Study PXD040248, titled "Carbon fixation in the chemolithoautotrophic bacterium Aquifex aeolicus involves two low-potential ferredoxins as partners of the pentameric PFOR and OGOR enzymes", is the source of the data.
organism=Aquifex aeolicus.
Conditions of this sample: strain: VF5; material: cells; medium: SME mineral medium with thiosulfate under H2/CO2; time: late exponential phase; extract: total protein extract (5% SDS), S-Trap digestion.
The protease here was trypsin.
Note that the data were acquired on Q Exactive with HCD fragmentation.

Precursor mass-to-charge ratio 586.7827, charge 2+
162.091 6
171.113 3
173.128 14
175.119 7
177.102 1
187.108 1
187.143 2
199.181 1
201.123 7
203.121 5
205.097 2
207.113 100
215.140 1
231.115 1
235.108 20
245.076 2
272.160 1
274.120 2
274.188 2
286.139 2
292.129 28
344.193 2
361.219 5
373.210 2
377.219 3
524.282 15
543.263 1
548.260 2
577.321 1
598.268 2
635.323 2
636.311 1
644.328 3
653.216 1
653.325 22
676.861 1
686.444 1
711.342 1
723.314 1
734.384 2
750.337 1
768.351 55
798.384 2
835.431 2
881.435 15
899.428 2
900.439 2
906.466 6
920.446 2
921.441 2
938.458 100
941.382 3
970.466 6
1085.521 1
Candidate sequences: {"SFGLDEYSVR": "almost certain"}
Modified residues: none; Molecular formula: C52H77N13O18; Monoisotopic mass: 1171.5510 Da; Precursor mass error: -0.1 ppm; Bond coverage: 9 of 9; From protein: ATP-dependent Clp protease (clpC, O67325); Species: Aquifex aeolicus; Residues the ladder does not order: none
Identified fragments: 171.113 [internal-GL], 175.119 [y1], 177.102 [internal-FG-CO], 187.108 [internal-SV], 205.097 [internal-FG], 207.113 [a2], 235.108 [b2], 245.076 [internal-DE], 274.120 [b3-H2O], 274.188 [y2], 286.139 [internal-GLD], 292.129 [b3], 344.193 [y3-NH3], 361.219 [y3], 524.282 [y4], 543.263 [y9 2+], 653.325 [y5], 750.337 [y6-H2O], 768.351 [y6], 881.435 [y7], 920.446 [y8-H2O], 921.441 [y8-H2O 13C], 938.458 [y8], 1085.521 [y9]
Probably co-isolated: TVATSIEM(ox)FR (2+, m/z 585.80): 201.123 [b2], 272.160 [b3], 373.210 [b4], 598.268 [y4], 798.384 [y6], 899.428 [y7], 970.466 [y8]